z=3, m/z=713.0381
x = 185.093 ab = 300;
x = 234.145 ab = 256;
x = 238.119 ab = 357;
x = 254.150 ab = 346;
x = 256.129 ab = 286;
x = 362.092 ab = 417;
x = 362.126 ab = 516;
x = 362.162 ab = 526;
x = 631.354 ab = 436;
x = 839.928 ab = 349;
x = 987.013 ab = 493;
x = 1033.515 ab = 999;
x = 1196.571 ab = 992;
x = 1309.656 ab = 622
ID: IGTTSPASILYDATDHFISK [90%]
Monoisotopic mass: 2136.0739 Da
Precursor mass error: +8.7 ppm
Backbone bonds with an ion: 5 of 19
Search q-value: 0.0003
Measured neutral mass: 2136.092 Da
Residues whose order the peaks leave open: I1-I9, D12-D15, H16-I18, S19-K20
Fragment ions:
- internal SP, 185.093
- y2, 234.145
- b3-H2O, 254.150
- y5, 631.354
- b19-H2O++, 987.013
- y9, 1033.515
- y10, 1196.571
- y11, 1309.656

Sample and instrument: Source organism: Dictyostelium discoideum. The protease here was trypsin. Fragmentation was carried out by HCD, with Q Exactive as the instrument.